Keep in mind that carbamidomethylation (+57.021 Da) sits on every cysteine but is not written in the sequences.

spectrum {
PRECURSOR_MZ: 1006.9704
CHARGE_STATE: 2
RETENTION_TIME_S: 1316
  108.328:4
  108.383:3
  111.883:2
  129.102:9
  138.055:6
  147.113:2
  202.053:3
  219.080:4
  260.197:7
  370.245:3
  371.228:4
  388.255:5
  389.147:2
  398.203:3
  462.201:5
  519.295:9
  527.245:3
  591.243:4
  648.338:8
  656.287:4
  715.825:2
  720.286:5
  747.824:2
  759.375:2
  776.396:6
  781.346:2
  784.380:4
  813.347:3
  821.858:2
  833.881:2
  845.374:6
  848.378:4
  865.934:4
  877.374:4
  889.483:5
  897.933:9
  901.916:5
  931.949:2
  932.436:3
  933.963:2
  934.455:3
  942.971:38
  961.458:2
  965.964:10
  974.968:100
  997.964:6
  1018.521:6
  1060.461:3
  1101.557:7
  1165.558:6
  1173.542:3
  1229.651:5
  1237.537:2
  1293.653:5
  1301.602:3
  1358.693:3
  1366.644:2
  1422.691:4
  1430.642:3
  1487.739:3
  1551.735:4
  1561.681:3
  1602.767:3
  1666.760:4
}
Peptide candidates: {"AM(+15.99)KDEEKM(+15.99)ELQEMQLK": "low", "AM(+15.99)KDEEKM(+15.99)EIQEMQLK": "low"}
The sequence fits with Ile and with Leu.
Explained peaks, assuming the first: 974.97 = parent-CH4SO(2+) | 519.30 = y4 | 129.10 = y1-H2O | 897.93 = y14(2+) | 648.34 = y5 | 260.20 = y2 | 1101.56 = y9-CH4SO | 997.96 = parent-H2O(2+) | 776.40 = y6 | 1165.56 = y9 | 1018.52 = y8 | 1293.65 = y10 | 889.48 = y7 | 388.26 = y3 | 1229.65 = y10-CH4SO | 720.29 = b6 | 462.20 = b4 | 865.93 = y14-CH4SO(2+) | 877.37 = b14(2+) | 219.08 = b2 | 656.29 = b6-CH4SO | 371.23 = y3-NH3 | 591.24 = b5 | 1551.74 = y12 | 848.38 = b7 | 1666.76 = y13 | 784.38 = b7-CH4SO | 1422.69 = y11 | 398.20 = b4-CH4SO | 1602.77 = y13-CH4SO | 370.25 = y3-H2O | 1173.54 = b10-CH4SO | 527.25 = b5-CH4SO | 1487.74 = y12-CH4SO | 1430.64 = b12-CH4SO | 1301.60 = b11-CH4SO | 813.35 = b13(2+) | 1561.68 = b13-CH4SO | 1060.46 = b9-CH4SO | 1358.69 = y11-CH4SO | 747.82 = b12(2+) | 147.11 = y1 | 1237.54 = b10 | 833.88 = y13(2+) | 759.38 = y6-NH3 | 389.15 = internal QEM

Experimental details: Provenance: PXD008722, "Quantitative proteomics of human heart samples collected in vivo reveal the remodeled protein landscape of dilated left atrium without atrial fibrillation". The biological source of the sample is Homo sapiens. Proteins were cut into peptides with trypsin. Spectra were recorded on Q Exactive using HCD fragmentation.